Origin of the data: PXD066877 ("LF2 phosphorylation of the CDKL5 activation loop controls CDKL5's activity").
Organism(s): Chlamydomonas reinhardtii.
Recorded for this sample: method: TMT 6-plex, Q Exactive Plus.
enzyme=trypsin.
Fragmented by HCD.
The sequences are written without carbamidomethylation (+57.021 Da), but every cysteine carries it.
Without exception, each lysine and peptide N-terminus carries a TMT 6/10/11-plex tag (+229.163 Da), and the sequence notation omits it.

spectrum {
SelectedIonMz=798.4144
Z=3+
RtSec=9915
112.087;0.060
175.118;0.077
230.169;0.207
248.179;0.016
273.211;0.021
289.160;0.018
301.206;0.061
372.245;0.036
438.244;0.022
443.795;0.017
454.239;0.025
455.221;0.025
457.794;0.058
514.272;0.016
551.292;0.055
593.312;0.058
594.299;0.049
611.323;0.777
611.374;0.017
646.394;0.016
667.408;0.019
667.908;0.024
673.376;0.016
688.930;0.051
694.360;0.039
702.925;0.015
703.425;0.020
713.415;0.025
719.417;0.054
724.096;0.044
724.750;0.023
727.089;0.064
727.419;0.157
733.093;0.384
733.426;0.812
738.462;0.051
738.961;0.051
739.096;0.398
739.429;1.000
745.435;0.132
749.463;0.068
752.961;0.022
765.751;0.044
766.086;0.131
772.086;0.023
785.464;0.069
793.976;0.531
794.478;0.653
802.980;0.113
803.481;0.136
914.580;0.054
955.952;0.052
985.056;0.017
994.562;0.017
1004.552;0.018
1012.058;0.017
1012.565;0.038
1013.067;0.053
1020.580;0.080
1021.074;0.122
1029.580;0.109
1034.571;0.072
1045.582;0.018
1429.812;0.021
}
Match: AAANKPPS[Phospho]RAVT[Phospho]PPQGGR
Est. probability: 99%
Chemical formula: C91[13C]8H169N29[15N]2O33P2
Organism: Chlamydomonas reinhardtii
Observed mass: 2392.221 Da
Fragment annotation: y1 at 175.118, y3 at 289.160, y5 at 514.272, y6 at 611.323, b1 at 301.206, b2 at 372.245, b5 at 914.580, b5++ at 457.794, y6-NH3 at 594.299, y7-H3PO4 at 694.360, b9-H3PO4++ at 667.408, b10-H3PO4++ at 702.925, a1 at 273.211, precursor-H3PO4+++ at 765.751, imm(R-NH3) at 112.087, intact tag at 230.169, b9-H3PO4++ isotope at 667.908, b10-H3PO4++ isotope at 703.425